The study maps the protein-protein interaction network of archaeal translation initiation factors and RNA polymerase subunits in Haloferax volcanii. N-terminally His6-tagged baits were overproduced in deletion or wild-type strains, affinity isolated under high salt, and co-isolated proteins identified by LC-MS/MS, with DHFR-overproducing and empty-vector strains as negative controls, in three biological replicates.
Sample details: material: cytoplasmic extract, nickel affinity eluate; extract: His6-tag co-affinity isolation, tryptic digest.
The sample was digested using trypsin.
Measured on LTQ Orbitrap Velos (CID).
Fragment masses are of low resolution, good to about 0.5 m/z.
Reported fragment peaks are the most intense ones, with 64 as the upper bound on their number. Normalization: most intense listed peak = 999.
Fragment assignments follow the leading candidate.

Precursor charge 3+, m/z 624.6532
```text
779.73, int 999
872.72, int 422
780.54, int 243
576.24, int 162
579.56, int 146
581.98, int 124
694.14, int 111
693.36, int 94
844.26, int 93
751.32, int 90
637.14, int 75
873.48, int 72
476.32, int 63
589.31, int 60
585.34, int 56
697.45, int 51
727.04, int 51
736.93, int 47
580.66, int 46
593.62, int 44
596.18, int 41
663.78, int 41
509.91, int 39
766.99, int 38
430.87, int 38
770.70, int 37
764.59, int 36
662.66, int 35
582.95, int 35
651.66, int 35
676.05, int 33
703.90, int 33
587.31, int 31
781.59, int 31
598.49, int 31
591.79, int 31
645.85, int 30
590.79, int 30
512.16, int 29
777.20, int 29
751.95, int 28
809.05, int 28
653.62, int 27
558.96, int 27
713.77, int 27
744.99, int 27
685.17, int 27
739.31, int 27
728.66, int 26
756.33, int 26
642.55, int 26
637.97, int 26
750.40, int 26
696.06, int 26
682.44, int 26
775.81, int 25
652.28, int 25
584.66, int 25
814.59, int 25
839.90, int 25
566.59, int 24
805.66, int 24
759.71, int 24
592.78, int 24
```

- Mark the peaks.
  476.32 y4; 589.31 y5 +I; 579.56 y10^2; 693.36 y12^2 +ID; 751.32 y13^2 +D; 779.73 y14^2 +G; 844.26 y15^2 +E; 872.72 y16^2 +G; 581.98 y16^3

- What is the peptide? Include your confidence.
  GAGEGDIDALIRDIATER (99%)